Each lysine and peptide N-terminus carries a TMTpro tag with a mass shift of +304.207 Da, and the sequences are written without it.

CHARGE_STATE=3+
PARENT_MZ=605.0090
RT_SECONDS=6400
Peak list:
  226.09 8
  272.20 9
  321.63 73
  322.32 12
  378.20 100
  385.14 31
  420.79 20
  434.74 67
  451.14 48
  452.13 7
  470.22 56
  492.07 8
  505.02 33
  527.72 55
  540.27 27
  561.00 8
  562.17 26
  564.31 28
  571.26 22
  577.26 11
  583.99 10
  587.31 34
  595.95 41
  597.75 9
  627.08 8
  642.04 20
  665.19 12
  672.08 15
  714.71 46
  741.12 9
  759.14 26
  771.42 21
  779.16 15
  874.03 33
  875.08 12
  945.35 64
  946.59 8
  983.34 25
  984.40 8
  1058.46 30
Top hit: TVHLIADSATDLPR
Chance of being right: 99%
Mods: only the fixed ones; Formula: C73[13C]7H134N20[15N]2O25; Theoretical neutral mass: 1812.0066 Da; Matched intensity: 70%; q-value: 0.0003; Order not fixed by the main ion series: T1-V2, A9-D11, P13-R14
Ions assigned: {"378.20": "b4++ or a1", "321.63": "b3++", "434.74": "b5++", "945.35": "y9", "470.22": "b6++", "527.72": "b7++", "714.71": "b11++", "505.02": "b2", "874.03": "y8", "385.14": "y3", "1058.46": "y10", "759.14": "y7", "562.17": "b8-H2O++", "571.26": "b8++", "771.42": "b12++", "642.04": "b3", "672.08": "y6", "875.08": "y8 isotope", "577.26": "y11-H2O++", "583.99": "y5-NH3", "597.75": "b9-H2O++", "741.12": "y7-H2O"}

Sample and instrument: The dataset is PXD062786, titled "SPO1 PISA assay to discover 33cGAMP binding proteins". The sample under study is from Bacillus phage SPO1. The study asks which proteins in Bacillus phage SPO1-infected cell lysate bind the bacterial immune signal 3′3′-cGAMP, as part of discovering the anti-CBASS protein Acb4. Lysates were incubated with buffer, 3′3′-cGAMP or 3′3′-cGG, heated across a temperature gradient, and the soluble proteins were compared by TMT-multiplexed proteome integral solubility alteration (PISA) proteomics. Digestion was done with trypsin. How were the spectra acquired? On Orbitrap Eclipse, using CID. The fragment scans are low resolution (about ±0.5 m/z).